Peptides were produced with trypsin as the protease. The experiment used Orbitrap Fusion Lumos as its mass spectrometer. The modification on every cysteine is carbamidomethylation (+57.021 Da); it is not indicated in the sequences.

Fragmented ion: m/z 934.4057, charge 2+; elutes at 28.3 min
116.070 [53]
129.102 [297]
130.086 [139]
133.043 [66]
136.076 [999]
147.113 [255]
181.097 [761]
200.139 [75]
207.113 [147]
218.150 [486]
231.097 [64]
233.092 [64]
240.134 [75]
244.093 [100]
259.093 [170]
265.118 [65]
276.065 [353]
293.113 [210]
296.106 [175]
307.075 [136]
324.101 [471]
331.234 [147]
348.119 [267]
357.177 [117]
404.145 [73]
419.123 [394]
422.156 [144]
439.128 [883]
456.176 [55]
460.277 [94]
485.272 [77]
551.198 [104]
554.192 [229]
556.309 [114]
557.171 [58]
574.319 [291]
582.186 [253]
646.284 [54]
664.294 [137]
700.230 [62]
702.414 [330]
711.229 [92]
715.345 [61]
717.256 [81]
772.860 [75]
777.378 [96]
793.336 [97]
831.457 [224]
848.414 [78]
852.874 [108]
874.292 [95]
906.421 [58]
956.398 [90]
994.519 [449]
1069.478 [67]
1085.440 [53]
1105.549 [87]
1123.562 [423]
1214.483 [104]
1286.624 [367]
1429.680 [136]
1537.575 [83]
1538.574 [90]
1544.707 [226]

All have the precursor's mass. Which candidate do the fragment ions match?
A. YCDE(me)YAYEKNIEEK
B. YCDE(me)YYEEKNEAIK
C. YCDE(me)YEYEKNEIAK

The answer is C, YCDE(me)YEYEKNEIAK. Matched ions (b and y): 11 for A, 17 for B and 20 for C.

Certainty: 90%
Identified fragments:
147.113: y1
218.150: y2
331.234: y3
460.277: y4
574.319: y5
702.414: y6
831.457: y7
994.519: y8
1123.562: y9
1286.624: y10
1429.680: y11
715.345: y11++
1544.707: y12
772.860: y12++
852.874: y13++
324.101: b2
439.128: b3
582.186: b4
874.292: b6
1537.575: b11
129.102: y1-H2O
130.086: y1-NH3
200.139: y2-H2O
556.309: y5-H2O
1105.549: y9-H2O
296.106: a2
554.192: a4
231.097: int(DE(me)-CO)
244.093: int(NE)
259.093: int(DE(me))
265.118: int(YE-CO)
276.065: int(CD)
293.113: int(YE)
357.177: int(NEI)
404.145: int(DE(me)Y-H2O)
419.123: int(CDE(me))
422.156: int(DE(me)Y)
456.176: int(YEY)
485.272: int(KNEI)
551.198: int(DE(me)YE)
133.043: immonium C(cam)
136.076: immonium Y
1538.574: b11 iso1